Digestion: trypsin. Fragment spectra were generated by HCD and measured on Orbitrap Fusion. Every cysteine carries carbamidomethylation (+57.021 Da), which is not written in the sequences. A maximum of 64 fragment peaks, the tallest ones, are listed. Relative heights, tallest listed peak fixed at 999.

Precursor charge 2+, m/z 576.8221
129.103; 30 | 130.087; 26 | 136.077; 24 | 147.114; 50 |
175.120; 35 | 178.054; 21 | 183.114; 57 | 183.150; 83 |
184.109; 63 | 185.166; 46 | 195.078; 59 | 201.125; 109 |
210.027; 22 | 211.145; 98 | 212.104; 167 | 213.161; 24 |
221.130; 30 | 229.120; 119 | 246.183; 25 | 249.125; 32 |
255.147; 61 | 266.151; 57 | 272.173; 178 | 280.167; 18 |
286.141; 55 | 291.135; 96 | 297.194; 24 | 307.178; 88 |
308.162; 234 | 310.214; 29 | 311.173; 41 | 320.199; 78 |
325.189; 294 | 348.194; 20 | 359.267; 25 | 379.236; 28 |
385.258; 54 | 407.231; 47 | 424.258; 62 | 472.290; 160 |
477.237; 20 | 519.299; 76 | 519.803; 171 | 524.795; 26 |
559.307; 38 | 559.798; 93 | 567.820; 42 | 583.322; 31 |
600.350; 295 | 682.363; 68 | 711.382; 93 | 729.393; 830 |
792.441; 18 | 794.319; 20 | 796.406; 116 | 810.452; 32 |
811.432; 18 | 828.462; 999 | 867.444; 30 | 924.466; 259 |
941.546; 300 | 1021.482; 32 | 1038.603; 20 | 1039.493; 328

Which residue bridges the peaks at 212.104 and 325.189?
The spacing of 113.085 matches leucine or isoleucine (L/I), whose residue mass is 113.084.

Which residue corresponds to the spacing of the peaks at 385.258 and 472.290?
The spacing comes out at 87.032. That corresponds to serine (S), residue mass 87.032.

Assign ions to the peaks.
175.12 → y1
272.17 → y2
385.26 → y3
472.29 → y4
600.35 → y5
729.39 → y6
828.46 → y7
941.55 → y8
1038.60 → y9
519.80 → y9++
212.10 → b2
325.19 → b3
424.26 → b4
255.15 → y2-NH3
583.32 → y5-NH3
711.38 → y6-H2O
810.45 → y7-H2O
811.43 → y7-NH3
195.08 → b2-NH3
307.18 → b3-H2O
308.16 → b3-NH3
407.23 → b4-NH3
184.11 → a2
297.19 → a3
567.82 → parent-H2O++
183.11 → int. SL-H2O
183.15 → int. PL-CO
185.17 → int. LV-CO
201.13 → int. SL
211.15 → int. PL
213.16 → int. LV
229.12 → int. VE
310.21 → int. PLV

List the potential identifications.
- NPLVEQSLPR	0.99

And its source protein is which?
Putative methyl-accepting chemotaxis protein (KsCSTR_43730, A0A6G7GWM3, Kuenenia stuttgartiensis), residues 67 to 76; it is shared, with other genes numbering 1.